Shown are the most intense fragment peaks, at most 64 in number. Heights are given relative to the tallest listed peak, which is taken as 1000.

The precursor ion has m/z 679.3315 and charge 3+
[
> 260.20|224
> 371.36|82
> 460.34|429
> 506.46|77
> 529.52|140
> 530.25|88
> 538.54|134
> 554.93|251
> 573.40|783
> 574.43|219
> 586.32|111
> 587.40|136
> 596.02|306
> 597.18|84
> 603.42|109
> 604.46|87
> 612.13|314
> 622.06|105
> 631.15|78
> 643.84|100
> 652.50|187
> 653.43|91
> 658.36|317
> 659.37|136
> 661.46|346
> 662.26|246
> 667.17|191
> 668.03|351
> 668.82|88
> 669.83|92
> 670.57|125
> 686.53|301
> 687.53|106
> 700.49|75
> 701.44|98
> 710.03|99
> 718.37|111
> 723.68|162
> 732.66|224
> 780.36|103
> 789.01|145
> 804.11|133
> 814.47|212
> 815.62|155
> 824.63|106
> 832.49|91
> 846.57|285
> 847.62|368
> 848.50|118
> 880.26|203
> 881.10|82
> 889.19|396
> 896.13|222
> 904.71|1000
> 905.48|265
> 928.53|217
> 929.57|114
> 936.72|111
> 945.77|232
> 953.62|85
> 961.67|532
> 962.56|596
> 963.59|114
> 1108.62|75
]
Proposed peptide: LDNSRDLNM(ox)DC(cam)IIAEIK
Assignment confidence: 99%
PTMs: oxidation on M9 and carbamidomethylation on C11 | Formula: C83H142N24O31S2 | Calculated monoisotopic mass: 2034.9714 Da | Bond coverage: 15 of 16 | Residues whose order the peaks leave open: L1-D2
Ions assigned: 904.71: y15++, 573.40: y5, 961.67: y8, 460.34: y4, 889.19: b15++, 847.62: y14++, 612.13: y10++, 596.02: b10++, 686.53: y6, 846.57: y7, 554.93: y9++, 945.77: b16++, 732.66: b12++, 260.20: y2, 574.43: y5 iso1, 928.53: b8, 814.47: b7, 789.01: b13++, 538.54: b9++, 804.11: y13++, 929.57: b8 iso1, 586.32: b5, 824.63: b14++, 687.53: y6 iso1, 701.44: b6, 1108.62: y9

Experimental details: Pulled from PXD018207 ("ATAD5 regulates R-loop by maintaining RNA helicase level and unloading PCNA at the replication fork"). The biological source of the sample is Homo sapiens. Experimental condition: strain: HEK293T; material: nuclear extract; extract: Strep-Tactin pull-down. Digestion of the proteins employed trypsin. The fragmentation method was CID, and the measurements were made on Orbitrap Fusion Lumos. Fragments were measured at unit resolution, so match them within 0.5 m/z.